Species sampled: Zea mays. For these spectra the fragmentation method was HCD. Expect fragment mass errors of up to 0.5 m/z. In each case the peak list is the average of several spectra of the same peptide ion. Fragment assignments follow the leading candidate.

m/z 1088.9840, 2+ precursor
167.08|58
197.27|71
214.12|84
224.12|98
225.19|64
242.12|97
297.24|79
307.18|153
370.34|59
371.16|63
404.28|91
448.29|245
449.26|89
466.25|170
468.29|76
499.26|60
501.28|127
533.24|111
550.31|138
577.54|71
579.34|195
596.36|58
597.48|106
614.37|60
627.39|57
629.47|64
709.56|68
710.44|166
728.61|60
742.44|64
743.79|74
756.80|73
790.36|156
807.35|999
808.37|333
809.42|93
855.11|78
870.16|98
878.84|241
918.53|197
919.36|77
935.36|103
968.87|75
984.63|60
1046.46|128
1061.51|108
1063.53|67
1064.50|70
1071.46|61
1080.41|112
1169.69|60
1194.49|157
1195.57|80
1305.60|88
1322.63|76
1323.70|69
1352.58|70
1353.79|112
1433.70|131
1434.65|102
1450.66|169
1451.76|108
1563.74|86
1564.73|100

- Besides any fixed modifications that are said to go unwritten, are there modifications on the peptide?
  Yes, the following: carbamidomethylation on C14 and carbamidomethylation on C17.

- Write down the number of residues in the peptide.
  18 residues in total.

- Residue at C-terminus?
  Lysine, symbol K.

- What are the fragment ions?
  307.18 y2 | 550.31 y4 | 807.35 y6 | 935.36 y7 | 1063.53 y8 | 1194.49 y9 | 1322.63 y10 | 1450.66 y11 | 1563.74 y12 | 242.12 b2 | 614.37 b6 | 533.24 y4-NH3 | 790.36 y6-NH3 | 1046.46 y8-NH3 | 1305.60 y10-NH3 | 224.12 b2-H2O | 466.25 b5-NH3 | 596.36 b6-H2O | 710.44 b7-NH3 | 1352.58 b12-H2O | 214.12 a2 | 808.37 y6 isotope | 1195.57 y9 isotope | 1323.70 y10 isotope | 1451.76 y11 isotope | 1564.73 y12 isotope

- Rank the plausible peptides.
  QLGPSMIQQMQQPC[Carbamidomethyl]NEC[Carbamidomethyl]K - 99%

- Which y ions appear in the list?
  y2, y4, y6, y7, y8, y9, y10, y11 and y12.

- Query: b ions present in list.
  b2 and b6.

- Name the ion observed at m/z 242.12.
  The identity of the m/z 242.12 peak is b2: the first 2 residues (QL), charge 1+.

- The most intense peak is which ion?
  The signal at m/z 807.35 is annotated y6: the last 6 residues (PCNECK), charge 1+.